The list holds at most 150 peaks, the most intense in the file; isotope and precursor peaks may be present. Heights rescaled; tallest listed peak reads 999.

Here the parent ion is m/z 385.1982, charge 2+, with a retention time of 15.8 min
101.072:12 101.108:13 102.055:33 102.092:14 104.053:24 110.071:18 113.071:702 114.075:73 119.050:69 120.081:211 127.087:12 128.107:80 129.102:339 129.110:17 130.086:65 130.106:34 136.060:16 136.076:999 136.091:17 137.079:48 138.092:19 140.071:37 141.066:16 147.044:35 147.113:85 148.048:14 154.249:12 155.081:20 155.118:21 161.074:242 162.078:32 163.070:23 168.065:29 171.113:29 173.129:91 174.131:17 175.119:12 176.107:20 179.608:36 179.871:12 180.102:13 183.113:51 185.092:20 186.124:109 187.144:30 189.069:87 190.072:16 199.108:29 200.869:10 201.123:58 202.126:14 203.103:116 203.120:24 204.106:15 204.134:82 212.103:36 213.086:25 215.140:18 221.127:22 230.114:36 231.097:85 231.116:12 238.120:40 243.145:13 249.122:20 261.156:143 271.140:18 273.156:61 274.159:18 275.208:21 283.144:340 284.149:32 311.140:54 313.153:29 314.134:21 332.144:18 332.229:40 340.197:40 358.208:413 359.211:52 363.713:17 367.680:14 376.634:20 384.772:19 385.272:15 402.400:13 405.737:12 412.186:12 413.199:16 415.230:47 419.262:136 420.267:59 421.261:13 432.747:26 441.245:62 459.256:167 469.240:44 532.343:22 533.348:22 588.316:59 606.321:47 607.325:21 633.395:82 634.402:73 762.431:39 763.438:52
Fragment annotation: {"147.11": "y1+", "204.13": "y2+", "261.16": "y3+", "358.21": "y4+", "179.61": "y4++", "459.26": "y5+", "606.32": "y6+", "311.14": "b2+", "412.19": "b3+", "129.10": "y1-H2O+", "130.09": "y1-NH3+", "186.12": "y2-H2O+", "243.15": "y3-H2O+", "340.20": "y4-H2O+", "441.25": "y5-H2O+", "221.13": "y5-H2O++", "588.32": "y6-H2O+", "283.14": "a2+", "127.09": "int(PG-CO)", "155.08": "int(PG)", "171.11": "int(TP-CO)", "199.11": "int(TP)", "212.10": "int(PGG)", "249.12": "int(FT)", "313.15": "int(TPGG)", "101.11": "immonium K", "120.08": "immonium F", "136.08": "immonium Y", "130.11": "y1-H2O+ isotope", "137.08": "immonium Y isotope", "284.15": "a2+ isotope", "359.21": "y4+ isotope", "607.33": "y6+ isotope"}
Proposed sequence: YFTPGGK (99%)
Modifications: none
Elemental formula: C37H52N8O10
Calculated monoisotopic mass: 768.3806 Da
Precursor error: +1.6 ppm
Bond coverage: 6 of 6
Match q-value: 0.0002
Looks chimeric with: GMVTETISGKK, 3+, precursor 384.21. Ions: b2+ 189.07, y2+ 275.21, y3+ 332.23, y4+ 419.26, y5+ 532.34, y6+ 633.40, y7+ 762.43

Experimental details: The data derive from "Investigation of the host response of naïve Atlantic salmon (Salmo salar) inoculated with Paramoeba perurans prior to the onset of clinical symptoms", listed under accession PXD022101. The sample derives from Salmo salar. Experimental condition: material: blood serum. Digestion of the proteins employed trypsin. The instrument in this experiment was Q Exactive; ions were fragmented by HCD.